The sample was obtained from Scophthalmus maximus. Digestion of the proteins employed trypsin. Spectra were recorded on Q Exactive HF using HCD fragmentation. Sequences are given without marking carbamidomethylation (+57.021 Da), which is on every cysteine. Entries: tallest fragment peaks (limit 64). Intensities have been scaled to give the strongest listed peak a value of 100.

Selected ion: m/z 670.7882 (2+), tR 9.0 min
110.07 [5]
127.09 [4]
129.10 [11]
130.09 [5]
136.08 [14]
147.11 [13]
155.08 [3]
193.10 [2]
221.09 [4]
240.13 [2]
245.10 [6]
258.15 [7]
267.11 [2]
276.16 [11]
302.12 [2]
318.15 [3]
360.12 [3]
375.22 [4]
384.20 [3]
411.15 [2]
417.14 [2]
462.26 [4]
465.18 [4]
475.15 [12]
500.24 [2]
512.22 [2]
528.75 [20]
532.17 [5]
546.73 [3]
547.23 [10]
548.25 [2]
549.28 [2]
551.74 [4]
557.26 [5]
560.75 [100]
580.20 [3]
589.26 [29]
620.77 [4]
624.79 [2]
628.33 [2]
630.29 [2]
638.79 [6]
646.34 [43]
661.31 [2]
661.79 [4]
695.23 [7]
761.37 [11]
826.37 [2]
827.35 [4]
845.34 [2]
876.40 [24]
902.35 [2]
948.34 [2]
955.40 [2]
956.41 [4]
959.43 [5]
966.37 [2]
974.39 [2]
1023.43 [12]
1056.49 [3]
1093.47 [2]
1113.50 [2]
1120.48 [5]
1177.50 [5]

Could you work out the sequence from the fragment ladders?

The precursor has m/z 670.7882 and charge 2+, which gives a neutral mass of 1339.562 Da.

For the y series, read from the C-terminus and start from water plus a proton (19.018):
y1 147.11: +128.09 = K
y2 276.16: +129.05 = E
y3 375.22: +99.06 = V
y4 462.26: +87.04 = S
y6 646.34: +184.08 = perhaps P + S (order unknown)
y7 761.37: +115.03 = D
y8 876.40: +115.03 = D
y9 1023.43: +147.03 = M(+15.99)
y10 1120.48: +97.05 = P
y11 1177.50: +57.02 = G
Difference between MH+ and the last y ion: 163.07 = Y

Reading from the N-terminal end, the b series starts at a proton (1.007):
b2 221.09: +220.08 = perhaps G + Y (order unknown)
b3 318.15: +97.06 = P
b4 465.18: +147.03 = M(+15.99)
b6 695.23: +230.05 = tentatively D + D

Sequence with mass gaps: YGPM[Oxidation]DD<gap 184.08>SVEK.

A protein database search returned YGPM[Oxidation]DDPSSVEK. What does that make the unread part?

184.08 Da is PS, whose residues add up to 184.085.
Its calculated mass is 1339.560 Da, and the precursor gives 1339.562.

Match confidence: almost certain
Fragment assignments: 127.09: internal GP-CO, 129.10: y1-H2O, 130.09: y1-NH3, 136.08: immonium Y, 147.11: y1, 155.08: internal GP, 193.10: a2, 221.09: b2, 245.10: internal PM[Oxidation], 258.15: y2-H2O, 276.16: y2, 302.12: internal GPM[Oxidation], 318.15: b3, 360.12: internal PM[Oxidation]D, 375.22: y3, 417.14: internal GPM[Oxidation]D, 462.26: y4, 465.18: b4, 475.15: internal PM[Oxidation]DD, 500.24: internal PSSVE, 512.22: y9++, 528.75: y10-CH4SO++, 551.74: y10-H2O++, 557.26: y11-CH4SO++, 560.75: y10++, 589.26: y11++, 628.33: y6-H2O, 638.79: precursor-CH4SO++, 646.34: y6, 661.79: precursor-H2O++, 695.23: b6, 761.37: y7, 876.40: y8, 902.35: b9-CH4SO, 948.34: b9-H2O, 959.43: y9-CH4SO, 1023.43: y9, 1056.49: y10-CH4SO, 1113.50: y11-CH4SO, 1120.48: y10, 1177.50: y11